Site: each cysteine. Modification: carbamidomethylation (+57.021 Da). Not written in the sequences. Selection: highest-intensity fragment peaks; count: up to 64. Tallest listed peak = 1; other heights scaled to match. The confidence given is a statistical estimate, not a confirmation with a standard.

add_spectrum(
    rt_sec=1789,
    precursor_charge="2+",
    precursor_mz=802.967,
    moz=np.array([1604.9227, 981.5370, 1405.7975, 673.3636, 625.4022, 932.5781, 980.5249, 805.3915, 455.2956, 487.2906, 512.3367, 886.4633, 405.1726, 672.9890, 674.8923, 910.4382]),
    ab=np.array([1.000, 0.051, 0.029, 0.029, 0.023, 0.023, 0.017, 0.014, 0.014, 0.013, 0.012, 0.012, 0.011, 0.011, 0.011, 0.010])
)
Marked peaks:
b5	455.30
y5	487.29
b7	625.40
y7	673.36
y14(2+)	674.89
b10	932.58
y10	980.52
y15	1405.80
parent	1604.92
Proposed peptide: KAGVVGLGHIGEAVAAR
Est. probability: 90%
PTMs: none; Formula: C70H121N23O20; Cleavages seen: 6 of 16; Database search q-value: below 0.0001; From protein: Gluconate 2-dehydrogenase (CCNA_02230, A0A0H3C9W1); Residues: 152-168; Organism: Caulobacter vibrioides

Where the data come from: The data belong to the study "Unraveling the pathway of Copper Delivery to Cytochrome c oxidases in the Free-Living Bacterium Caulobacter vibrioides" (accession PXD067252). Sample: Caulobacter vibrioides NA1000. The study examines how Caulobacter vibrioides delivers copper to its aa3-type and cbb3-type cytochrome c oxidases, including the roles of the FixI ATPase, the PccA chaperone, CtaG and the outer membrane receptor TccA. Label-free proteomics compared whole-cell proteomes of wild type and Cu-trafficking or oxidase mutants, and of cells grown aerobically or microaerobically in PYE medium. Recorded for this sample: strain: NA1000; material: whole cells. The digesting enzyme was trypsin. The spectra were recorded on timsTOF Pro.